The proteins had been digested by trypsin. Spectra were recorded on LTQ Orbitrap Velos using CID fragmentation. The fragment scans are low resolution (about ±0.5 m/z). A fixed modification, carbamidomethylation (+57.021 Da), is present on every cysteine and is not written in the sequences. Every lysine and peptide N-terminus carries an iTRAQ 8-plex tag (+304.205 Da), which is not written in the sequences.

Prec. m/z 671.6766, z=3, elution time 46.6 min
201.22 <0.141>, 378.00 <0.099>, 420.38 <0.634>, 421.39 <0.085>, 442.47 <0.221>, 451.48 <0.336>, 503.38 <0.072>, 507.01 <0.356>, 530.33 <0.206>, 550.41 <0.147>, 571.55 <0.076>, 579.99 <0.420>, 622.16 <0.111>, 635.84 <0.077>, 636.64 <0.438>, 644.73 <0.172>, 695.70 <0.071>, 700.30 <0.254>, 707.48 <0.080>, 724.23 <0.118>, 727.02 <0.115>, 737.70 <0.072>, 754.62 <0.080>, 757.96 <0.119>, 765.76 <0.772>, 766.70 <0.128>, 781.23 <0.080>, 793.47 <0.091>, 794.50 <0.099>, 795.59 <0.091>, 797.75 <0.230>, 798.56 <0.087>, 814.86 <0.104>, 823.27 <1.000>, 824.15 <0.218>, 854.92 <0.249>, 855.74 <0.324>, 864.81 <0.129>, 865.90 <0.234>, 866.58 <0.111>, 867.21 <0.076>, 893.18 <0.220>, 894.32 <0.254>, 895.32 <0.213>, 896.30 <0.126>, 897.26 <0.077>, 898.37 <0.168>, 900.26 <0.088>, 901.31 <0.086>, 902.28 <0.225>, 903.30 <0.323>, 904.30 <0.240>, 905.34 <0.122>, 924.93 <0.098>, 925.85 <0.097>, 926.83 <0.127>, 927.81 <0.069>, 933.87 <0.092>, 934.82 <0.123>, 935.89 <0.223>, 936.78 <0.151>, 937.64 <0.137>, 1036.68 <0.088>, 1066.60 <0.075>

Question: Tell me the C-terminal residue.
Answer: R = arginine.

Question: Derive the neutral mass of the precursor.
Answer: The value is 2012.008 Da, the product of (m/z − 1.00728) and 3.

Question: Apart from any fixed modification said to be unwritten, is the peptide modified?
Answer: Yes, it has oxidation on M2.

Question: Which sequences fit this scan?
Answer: DM[Oxidation]GFTEEEFKR
Reliability: high, 99%

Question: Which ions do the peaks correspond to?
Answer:
378.00 y3 2+
420.38 b1
421.39 b1 isotope
442.47 y4 2+
507.01 y5 2+
571.55 y6 2+
622.16 y7 2+
695.70 y8 2+
724.23 y9 2+
754.62 y3
797.75 y10 2+
866.58 y4-NH3

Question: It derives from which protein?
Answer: Adenosine deaminase (Ada, Q920P6, Rattus norvegicus), residues 314 to 324.

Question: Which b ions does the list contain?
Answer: b1.

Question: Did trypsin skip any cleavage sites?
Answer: Total missed: 1 (after K10).